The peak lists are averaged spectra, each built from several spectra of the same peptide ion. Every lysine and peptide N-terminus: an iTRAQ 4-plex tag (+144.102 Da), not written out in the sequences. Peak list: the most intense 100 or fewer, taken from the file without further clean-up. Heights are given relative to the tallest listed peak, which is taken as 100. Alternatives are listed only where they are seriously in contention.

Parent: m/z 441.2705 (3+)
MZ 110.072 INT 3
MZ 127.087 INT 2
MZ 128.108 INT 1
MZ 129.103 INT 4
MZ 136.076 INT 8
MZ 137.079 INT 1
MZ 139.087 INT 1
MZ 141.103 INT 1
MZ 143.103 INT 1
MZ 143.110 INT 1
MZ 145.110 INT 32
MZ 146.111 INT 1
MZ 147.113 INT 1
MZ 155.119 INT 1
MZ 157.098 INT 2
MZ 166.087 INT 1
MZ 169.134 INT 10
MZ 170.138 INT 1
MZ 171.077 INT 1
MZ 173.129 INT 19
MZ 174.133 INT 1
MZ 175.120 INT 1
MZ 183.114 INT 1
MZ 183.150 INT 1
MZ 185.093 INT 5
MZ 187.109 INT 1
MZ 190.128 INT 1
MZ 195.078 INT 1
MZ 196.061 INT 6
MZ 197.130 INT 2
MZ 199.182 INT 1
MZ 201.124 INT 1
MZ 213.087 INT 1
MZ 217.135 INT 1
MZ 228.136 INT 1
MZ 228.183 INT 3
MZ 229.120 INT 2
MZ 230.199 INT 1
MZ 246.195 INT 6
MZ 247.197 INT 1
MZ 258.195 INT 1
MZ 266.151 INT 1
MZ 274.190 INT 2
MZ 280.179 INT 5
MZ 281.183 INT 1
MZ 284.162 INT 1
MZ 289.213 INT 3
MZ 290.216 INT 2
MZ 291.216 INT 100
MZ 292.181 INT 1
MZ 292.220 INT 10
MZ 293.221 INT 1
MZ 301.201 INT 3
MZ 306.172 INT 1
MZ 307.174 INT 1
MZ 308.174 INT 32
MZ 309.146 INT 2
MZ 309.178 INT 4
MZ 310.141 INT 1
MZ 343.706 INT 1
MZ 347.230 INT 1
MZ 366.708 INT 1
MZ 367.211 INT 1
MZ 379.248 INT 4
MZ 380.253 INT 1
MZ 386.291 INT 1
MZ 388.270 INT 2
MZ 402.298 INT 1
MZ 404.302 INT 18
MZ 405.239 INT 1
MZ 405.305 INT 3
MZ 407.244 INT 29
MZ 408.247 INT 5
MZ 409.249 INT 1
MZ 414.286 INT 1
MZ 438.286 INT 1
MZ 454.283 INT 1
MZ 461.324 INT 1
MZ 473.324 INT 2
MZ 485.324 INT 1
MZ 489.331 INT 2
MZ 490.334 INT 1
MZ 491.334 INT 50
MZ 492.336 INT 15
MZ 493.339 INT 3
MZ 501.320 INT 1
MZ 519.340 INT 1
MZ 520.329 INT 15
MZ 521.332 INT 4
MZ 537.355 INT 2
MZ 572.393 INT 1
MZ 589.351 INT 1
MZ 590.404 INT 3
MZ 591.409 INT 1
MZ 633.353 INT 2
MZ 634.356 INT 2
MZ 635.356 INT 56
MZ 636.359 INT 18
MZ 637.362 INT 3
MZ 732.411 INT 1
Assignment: YVLDPVSIK
How sure: very strong
Other contenders: -
PTMs: only the fixed ones
Formula: C57[13C]6H104N12[15N]2O16
Theoretical neutral mass: 1320.7897 Da
From protein: Formate-nitrite transporter (PF3D7_0316600, O77389)
Position in protein: 8-16
Organism: Plasmodium falciparum
Order not shown by the fragments: none
Fragment assignments: y1 at 291.216 | y2 at 404.302 | y3 at 491.334 | y4 at 590.404 | b1 at 308.174 | b2 at 407.244 | b3 at 520.329 | b4 at 635.356 | b5 at 732.411 | y1-NH3 at 274.190 | y2-H2O at 386.291 | y3-H2O at 473.324 | y4-H2O at 572.393 | a1 at 280.179 | a2 at 379.248 | int PV-CO at 169.134 | int SI-CO at 173.129 | int SI-H2O at 183.114 | int DP-CO at 185.093 | int VS at 187.109 | int PV at 197.130 | int SI at 201.124 | int DP at 213.087 | int LD at 229.120 | int PVS-H2O at 266.151 | int PVS at 284.162 | immonium Y at 136.076 | intact tag at 145.110 | immonium Y isotope at 137.079 | intact tag isotope at 146.111 | int PV-CO isotope at 170.138 | int SI-CO isotope at 174.133 | a1 isotope at 281.183 | y1 isotope at 292.220 | y1 2nd isotope at 293.221 | b1 isotope at 309.178 | a2 isotope at 380.253 | y2 isotope at 405.305 | b2 isotope at 408.247 | b2 2nd isotope at 409.249 | y3 isotope at 492.336 | y3 2nd isotope at 493.339 | b3 isotope at 521.332 | y4 isotope at 591.409 | b4 isotope at 636.359 | b4 2nd isotope at 637.362

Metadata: Sample origin: Plasmodium falciparum. MS2 fragmentation method: HCD.